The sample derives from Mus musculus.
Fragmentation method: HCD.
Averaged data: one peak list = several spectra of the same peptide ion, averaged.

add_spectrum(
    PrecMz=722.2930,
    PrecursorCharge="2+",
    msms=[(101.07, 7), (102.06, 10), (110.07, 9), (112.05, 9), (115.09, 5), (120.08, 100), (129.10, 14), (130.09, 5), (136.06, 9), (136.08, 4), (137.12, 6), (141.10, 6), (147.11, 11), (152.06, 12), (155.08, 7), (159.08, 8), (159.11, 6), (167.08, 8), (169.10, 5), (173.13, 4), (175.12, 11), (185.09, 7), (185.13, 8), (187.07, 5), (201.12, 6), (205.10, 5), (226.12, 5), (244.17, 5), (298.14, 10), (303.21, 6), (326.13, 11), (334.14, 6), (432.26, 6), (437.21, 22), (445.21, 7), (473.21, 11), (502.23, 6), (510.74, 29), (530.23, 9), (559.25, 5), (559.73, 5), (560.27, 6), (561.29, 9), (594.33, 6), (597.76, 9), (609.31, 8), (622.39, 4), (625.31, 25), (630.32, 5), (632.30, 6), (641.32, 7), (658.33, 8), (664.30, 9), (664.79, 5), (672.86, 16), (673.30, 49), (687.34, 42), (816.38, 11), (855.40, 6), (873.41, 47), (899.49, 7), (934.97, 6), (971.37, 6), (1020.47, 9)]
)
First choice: Q(pyro)DVFGEGS(ph)EERK [99%]
Modifications: cyclisation to pyroglutamate on Q1 and phosphorylation on S8
Monoisotopic mass: 1442.5715 Da
Explained intensity: 63%
Source protein: Solute carrier family 38 member 10 (Slc38a10, Q5I012)
Residues: 880-891
Taxon: Mus musculus
Order not shown by the fragments: Q1-V3, E6-E9
Assigned peaks:
imm(E)	102.06
imm(F)	120.08
y1-H2O+	129.10
y1-NH3+	130.09
y1+	147.11
internal-GE-CO	159.08
internal-GE	187.07
internal-FG	205.10
a3+	298.14
y2+	303.21
b3+	326.13
internal-FGE	334.14
y3+	432.26
y8-H3PO4++	437.21
a4+	445.21
b4+	473.21
a5+	502.23
y9-H3PO4++	510.74
b5+	530.23
y9++	559.73
y10-H3PO4++	560.27
y5-H3PO4+	630.32
parent-H3PO4++	673.30
y6-H3PO4+	687.34
y7-H3PO4+	816.38
y8-H3PO4+	873.41
y8+	971.37
y9-H3PO4+	1020.47